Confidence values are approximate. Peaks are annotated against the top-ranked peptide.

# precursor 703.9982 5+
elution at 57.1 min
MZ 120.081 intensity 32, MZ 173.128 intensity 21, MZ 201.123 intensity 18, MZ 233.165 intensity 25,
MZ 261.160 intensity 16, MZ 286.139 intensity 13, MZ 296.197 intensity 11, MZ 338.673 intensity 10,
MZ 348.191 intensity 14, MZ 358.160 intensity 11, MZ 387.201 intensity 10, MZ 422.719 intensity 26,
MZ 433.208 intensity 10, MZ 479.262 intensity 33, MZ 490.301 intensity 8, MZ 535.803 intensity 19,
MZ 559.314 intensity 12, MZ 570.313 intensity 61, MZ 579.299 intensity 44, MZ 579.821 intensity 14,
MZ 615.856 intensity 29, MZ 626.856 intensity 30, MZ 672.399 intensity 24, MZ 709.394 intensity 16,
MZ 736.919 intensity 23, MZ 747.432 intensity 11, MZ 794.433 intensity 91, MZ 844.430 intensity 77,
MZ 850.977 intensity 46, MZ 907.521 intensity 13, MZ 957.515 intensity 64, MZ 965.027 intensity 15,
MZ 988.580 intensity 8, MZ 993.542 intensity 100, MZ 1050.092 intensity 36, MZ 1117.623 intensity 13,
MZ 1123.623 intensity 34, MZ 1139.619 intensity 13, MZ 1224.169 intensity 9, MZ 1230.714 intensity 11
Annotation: 490.301 (y5), 747.432 (y7 +EK), 988.580 (y9 +QI), 1117.623 (y10 +E), 559.314 (y10^2+), 1230.714 (y11 +I), 615.856 (y11^2+), 672.399 (y12^2+ +I), 736.919 (y13^2+ +E), 850.977 (y15^2+ +LD), 907.521 (y16^2+ +L), 993.542 (y18^2+ +GD), 1050.092 (y19^2+ +L), 1123.623 (y20^2+ +F), 338.673 (b7^2+), 387.201 (b8^2+ +P), 844.430 (b9 +A), 422.719 (b9^2+), 957.515 (b10 +I), 479.262 (b10^2+), 535.803 (b11^2+ +I), 709.394 (b14^2+ +SIF), 1139.619 (b12-H2O), 570.313 (b12-H2O^2+), 626.856 (b13-H2O^2+), 173.128 (int IS-CO), 201.123 (int IS), 233.165 (int IF-CO), 261.160 (int IF), 286.139 (int LGD), 348.191 (int SIF), 358.160 (int LDE), 433.208 (int FLGD), 120.081 (immonium F)
Putative peptide: LGAHEAPPAIISIFLGDLLDEIIEQIEKGGTKK
Estimated probability: 0.90
Lower-ranked matches: none found
Modifications: none | Elemental formula: C160H263N39O49 | Calculated mass: 3514.9287 Da | Precursor mass error: +7.4 ppm | Cleavages seen: 17 of 32 | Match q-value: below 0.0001 | Taxon: Akkermansia muciniphila

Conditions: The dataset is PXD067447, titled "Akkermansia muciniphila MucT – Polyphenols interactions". Sample organism: Akkermansia muciniphila ATCC BAA-835. The sample: strain: MucT (ATCC BAA-835); material: cells; medium: basal medium; treatment: vehicle control; time: 12 h. Enzyme: trypsin. The mass spectrometer used was Orbitrap Exploris 480, with HCD as the fragmentation method.